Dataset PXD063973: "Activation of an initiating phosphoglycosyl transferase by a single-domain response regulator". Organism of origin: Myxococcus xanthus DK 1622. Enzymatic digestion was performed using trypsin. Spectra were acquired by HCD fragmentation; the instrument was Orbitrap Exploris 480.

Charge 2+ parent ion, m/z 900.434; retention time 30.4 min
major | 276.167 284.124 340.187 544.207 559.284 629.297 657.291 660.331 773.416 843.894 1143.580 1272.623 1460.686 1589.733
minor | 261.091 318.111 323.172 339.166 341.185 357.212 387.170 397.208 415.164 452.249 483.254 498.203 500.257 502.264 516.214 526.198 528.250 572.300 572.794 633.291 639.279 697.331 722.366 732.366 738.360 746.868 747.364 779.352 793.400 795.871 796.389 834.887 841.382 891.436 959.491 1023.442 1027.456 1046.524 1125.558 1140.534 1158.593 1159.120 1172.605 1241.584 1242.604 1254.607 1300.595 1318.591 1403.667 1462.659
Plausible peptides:
- LPEGMEPSWLTGPETR - firm
Elemental formula: C79H122N20O26S; Cleavages seen: 13 of 15; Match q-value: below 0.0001; Protein match: Pentapeptide repeat protein (MXAN_5913, Q1CZX3); Organism: Myxococcus xanthus; Residues whose order the peaks leave open: P13-E14, T15-R16
Fragment annotation:
- 1143.580: y10
- 843.894: y15^2
- 657.291: b6
- 1272.623: y11
- 544.207: PEGME internal
- 1460.686: y13
- 660.331: y6
- 559.284: y5
- 1589.733: y14
- 773.416: y7
- 340.187: b3
- 629.297: a6
- 276.167: y2
- 284.124: PEG internal
- 528.250: b5
- 415.164: PEGM internal
- 500.257: a5
- 891.436: prec-H2O^2
- 1403.667: y12
- 959.491: y8
- 1046.524: y9
- 397.208: b4
- 834.887: y15-H2O^2
- 502.264: y4
- 572.300: y10^2
- 1027.456: b9
- 1241.584: b11
- 318.111: EGM internal
- 1140.534: b10
- 639.279: b6-H2O
- 1254.607: y11-H2O
- 261.091: ME internal
- 841.382: b8